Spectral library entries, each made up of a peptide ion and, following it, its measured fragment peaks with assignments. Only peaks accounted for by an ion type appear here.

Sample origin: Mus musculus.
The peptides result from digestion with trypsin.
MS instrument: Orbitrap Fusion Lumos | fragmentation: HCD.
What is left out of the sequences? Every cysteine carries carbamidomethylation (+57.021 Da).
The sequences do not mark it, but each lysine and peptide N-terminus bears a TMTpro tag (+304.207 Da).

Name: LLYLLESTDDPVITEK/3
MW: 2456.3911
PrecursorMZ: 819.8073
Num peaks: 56
102.055 3 imm(E)
136.076 5 imm(Y)
169.134 35 PV-CO internal
171.076 4 ST-H2O internal
185.092 3 DP-CO internal
187.144 3 IT-CO internal
189.087 5 ST internal
197.128 33 PV internal
199.072 3 ES-H2O internal
199.180 2 LL-CO internal
203.103 2 TE-CO internal
213.087 3 DP internal
215.139 6 IT internal
217.082 4 ES internal
227.176 3 LL internal
231.098 3 TE internal
243.135 8 LE internal
286.104 2 STD-H2O internal
304.114 4 STD internal
305.214 9 intact tag
310.213 6 PVI internal
312.156 10 DPV internal
314.099 4 TDD-H2O internal
328.114 3 DDP internal
332.109 7 TDD internal
356.219 2 LLE internal
390.303 9 a1
418.299 30 b1
419.141 8 STDD internal
427.185 3 DDPV internal
429.161 2 TDDP internal
451.320 59 y1
495.811 5 y6 2+
531.383 39 b2
562.351 5 y2-H2O
580.363 44 y2
663.398 5 y3-H2O
666.453 6 a3
681.411 99 y3
694.446 80 b3
776.483 5 y4-H2O
779.538 4 a4
794.495 48 y4
807.531 100 b4
893.563 8 y5
920.615 41 b5
990.615 23 y6
1049.657 32 b6
1105.640 4 y7
1118.682 4 b7-H2O
1136.691 7 b7
1352.766 5 b9
1449.782 3 b10-H2O
1450.776 4 b10-H2O isotope
1467.794 15 b10
1468.796 17 b10 isotope
Chance of being right: 99%

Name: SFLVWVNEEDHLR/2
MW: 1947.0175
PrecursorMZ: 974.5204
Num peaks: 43
110.071 8 imm(H)
158.092 1 y1-NH3
159.091 3 imm(W)
175.119 23 y1
223.155 3 HL-CO internal
251.150 5 HL internal
253.093 2 DH internal
288.203 5 y2
305.215 8 intact tag
364.251 6 a1
392.246 24 b1
408.236 7 y3-NH3
425.262 100 y3
511.321 7 a2
521.305 4 b2-H2O
522.277 2 y4-H2O
523.263 5 y4-NH3
539.316 26 b2
540.289 15 y4
624.405 11 a3
652.307 1 y5-NH3
652.400 39 b3
669.331 10 y5
723.473 5 a4
751.468 40 b4
798.375 4 y6
830.920 4 b11 2+
895.388 6 y7-NH3
909.553 4 a5
912.416 13 y7
937.547 13 b5
965.508 9 precursor-H2O 2+
994.462 3 y8-NH3
1011.486 14 y8
1036.618 7 b6
1150.657 2 b7
1197.565 32 y9
1296.635 20 y10
1408.746 2 b9
1409.723 12 y11
1523.776 8 b10
1556.781 11 y12
1660.825 2 b11
Chance of being right: 99%

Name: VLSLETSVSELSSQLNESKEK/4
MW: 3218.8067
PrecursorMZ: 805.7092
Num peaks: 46
102.055 20 imm(E)
199.072 7 SE-H2O internal
216.098 11 SQ internal
217.082 20 SE internal
243.134 15 LE internal
305.215 28 intact tag
312.155 8 SLE-H2O internal
330.166 13 SLE internal
357.177 10 LNE internal
404.282 27 b1
451.320 64 y1
506.835 13 y3 2+
517.366 27 b2
550.351 45 y4 2+
562.351 7 y2-H2O
580.363 25 y2
586.388 25 b3-H2O
604.399 77 b3
614.875 24 y5 2+
671.896 72 y6 2+
699.473 25 b4-H2O
717.483 100 b4
728.438 60 y7 2+
783.957 12 y8-NH3 2+
792.467 21 y8 2+
826.977 9 y9-H2O 2+
827.472 13 y9-NH3 2+
835.982 62 y9 2+
846.526 98 b5
870.986 18 y10-NH3 2+
879.499 75 y10 2+
927.534 12 y11-NH3 2+
929.564 15 b6-H2O
936.040 28 y11 2+
947.573 30 b6
992.058 7 y12-NH3 2+
1000.562 7 y12 2+
1001.068 12 y12 2+ isotope
1016.595 78 b7-H2O
1034.606 22 b7
1044.080 47 y13 2+
1115.663 24 b8-H2O
1133.674 9 b8
1187.658 8 y16 2+
1331.740 9 b10-H2O
1342.789 8 y6
Chance of being right: 99%